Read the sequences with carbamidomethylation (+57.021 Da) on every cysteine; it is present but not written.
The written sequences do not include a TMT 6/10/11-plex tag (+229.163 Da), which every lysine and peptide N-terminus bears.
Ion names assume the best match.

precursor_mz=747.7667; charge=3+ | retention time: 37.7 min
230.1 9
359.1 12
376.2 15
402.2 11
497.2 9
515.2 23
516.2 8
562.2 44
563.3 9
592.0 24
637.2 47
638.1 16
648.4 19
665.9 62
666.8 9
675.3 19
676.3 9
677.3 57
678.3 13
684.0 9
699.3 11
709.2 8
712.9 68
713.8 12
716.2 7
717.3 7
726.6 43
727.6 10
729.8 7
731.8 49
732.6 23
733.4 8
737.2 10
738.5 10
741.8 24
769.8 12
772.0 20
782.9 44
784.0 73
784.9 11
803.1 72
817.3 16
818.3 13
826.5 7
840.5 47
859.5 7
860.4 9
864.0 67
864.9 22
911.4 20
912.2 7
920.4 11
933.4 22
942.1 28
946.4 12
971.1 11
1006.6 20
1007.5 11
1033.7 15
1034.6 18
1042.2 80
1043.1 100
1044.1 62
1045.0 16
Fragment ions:
ion	m/z
b10 2+	784.0
y10 2+	803.1
b8 2+	712.9
b11 2+	840.5
b3	637.2
y2	562.2
y12 2+	942.1
b6 2+	592.0
p-H2O 3+	741.8
b7 2+	648.4
y3	675.3
y5	817.3
b3 13C	638.1
y1	376.2
y6	946.4
b4	738.5
y2 13C	563.3
y3 13C	676.3
y11 2+	860.4
y8 2+	709.2
Suggested sequence: EYDTSKIEAAIWK
Confidence: 0.99
Close rivals: none in contention
Modifications: only the fixed ones
Formula: C95[13C]12H168N19[15N]3O29
Precursor mass error: +5.4 ppm
Bonds covered: 11 of 12
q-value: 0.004
Protein: Large ribosomal subunit protein bL19m (MRPL19, P49406)
Position in protein: 272-284
Order taken from the database: none

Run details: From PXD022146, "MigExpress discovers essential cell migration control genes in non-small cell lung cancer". The sample comes from Homo sapiens. Recorded for this sample: material: cultured cells (cell lysate); medium: RPMI with 10% FBS. Digestion protease: trypsin. Tandem mass spectra were obtained on Orbitrap Fusion Lumos by means of CID fragmentation. Fragment m/z values are accurate only to about 0.5.